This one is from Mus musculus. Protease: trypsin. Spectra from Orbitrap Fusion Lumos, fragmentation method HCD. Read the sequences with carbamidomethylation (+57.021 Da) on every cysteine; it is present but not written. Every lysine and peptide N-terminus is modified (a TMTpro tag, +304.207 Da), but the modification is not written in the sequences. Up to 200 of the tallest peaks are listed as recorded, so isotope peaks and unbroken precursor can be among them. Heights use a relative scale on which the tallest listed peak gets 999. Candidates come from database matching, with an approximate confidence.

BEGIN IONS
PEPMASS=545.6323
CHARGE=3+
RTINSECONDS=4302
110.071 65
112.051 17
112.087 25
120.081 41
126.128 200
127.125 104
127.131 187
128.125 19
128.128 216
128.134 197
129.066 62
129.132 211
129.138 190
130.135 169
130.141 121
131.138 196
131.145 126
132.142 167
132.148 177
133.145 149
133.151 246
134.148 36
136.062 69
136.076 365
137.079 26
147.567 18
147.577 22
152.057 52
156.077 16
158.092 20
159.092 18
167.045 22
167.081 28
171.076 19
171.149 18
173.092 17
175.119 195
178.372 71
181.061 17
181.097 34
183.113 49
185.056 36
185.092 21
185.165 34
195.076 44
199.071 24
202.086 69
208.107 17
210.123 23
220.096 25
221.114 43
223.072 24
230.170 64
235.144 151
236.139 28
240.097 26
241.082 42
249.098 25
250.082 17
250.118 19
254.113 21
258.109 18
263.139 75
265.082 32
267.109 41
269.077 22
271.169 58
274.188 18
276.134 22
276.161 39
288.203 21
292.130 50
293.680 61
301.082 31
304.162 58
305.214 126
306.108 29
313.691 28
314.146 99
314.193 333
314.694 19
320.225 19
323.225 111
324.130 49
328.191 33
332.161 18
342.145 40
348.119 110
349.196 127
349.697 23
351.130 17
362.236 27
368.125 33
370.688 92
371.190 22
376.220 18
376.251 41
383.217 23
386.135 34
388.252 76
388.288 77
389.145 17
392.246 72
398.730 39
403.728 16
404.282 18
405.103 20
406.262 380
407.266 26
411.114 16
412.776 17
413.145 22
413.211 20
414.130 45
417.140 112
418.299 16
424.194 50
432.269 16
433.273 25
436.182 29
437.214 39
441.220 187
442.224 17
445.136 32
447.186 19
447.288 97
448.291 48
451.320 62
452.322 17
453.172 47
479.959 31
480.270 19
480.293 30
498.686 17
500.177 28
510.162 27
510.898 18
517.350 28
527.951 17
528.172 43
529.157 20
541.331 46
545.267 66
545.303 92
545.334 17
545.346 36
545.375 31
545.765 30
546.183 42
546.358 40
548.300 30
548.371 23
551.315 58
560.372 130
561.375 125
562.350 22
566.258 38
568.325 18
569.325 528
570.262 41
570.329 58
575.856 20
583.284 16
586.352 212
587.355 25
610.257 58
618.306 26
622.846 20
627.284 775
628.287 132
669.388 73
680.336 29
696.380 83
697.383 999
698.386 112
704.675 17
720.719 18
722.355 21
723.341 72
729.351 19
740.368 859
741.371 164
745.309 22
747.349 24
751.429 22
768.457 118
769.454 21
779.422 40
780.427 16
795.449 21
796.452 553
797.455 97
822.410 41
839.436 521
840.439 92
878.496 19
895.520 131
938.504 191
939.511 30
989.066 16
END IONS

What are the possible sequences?
TYQVVLGEHER
Match confidence: 99%

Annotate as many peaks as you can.
- 175.12: y1
- 304.16: y2
- 441.22: y3
- 221.11: y3²⁺
- 570.26: y4
- 627.28: y5
- 314.15: y5²⁺
- 740.37: y6
- 370.69: y6²⁺
- 839.44: y7
- 938.50: y8
- 406.26: b1
- 569.33: b2
- 697.38: b3
- 796.45: b4
- 895.52: b5
- 158.09: y1-NH3
- 424.19: y3-NH3
- 610.26: y5-NH3
- 722.36: y6-H2O
- 723.34: y6-NH3
- 822.41: y7-NH3
- 551.32: b2-H2O
- 779.42: b4-NH3
- 878.50: b5-NH3
- 541.33: a2
- 669.39: a3
- 768.46: a4
- 249.10: internal EH-H2O
- 267.11: internal EH
- 292.13: internal YQ
- 324.13: internal GEH
- 437.21: internal LGEH
- 453.17: internal GEHE
- 110.07: imm(H)
- 112.09: imm(R-NH3)
- 136.08: imm(Y)
- 305.21: intact tag
- 126.13: reporter ion
- 127.13: reporter ion
- 127.13: reporter ion
- 128.13: reporter ion
- 128.13: reporter ion
- 128.13: reporter ion
- 129.13: reporter ion
- 129.14: reporter ion
- 130.14: reporter ion
- 130.14: reporter ion
- 131.14: reporter ion
- 131.15: reporter ion
- 132.14: reporter ion
- 132.15: reporter ion
- 133.15: reporter ion
- 133.15: reporter ion
- 134.15: reporter ion
- 137.08: imm(Y)+i
- 371.19: y6²⁺+i
- 407.27: b1+i
- 442.22: y3+i
- 570.33: b2+i
- 628.29: y5+i
- 698.39: b3+i
- 741.37: y6+i
- 769.45: a4+i
- 780.43: b4-NH3+i
- 797.46: b4+i
- 840.44: y7+i
- 939.51: y8+i

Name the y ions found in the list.
y1, y2, y3, y4, y5, y6, y7 and y8.

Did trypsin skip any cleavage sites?
No missed cleavages.

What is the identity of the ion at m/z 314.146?
Ion: y5²⁺. m/z: 314.146. Corresponds to the last 5 residues (GEHER), charge 2+.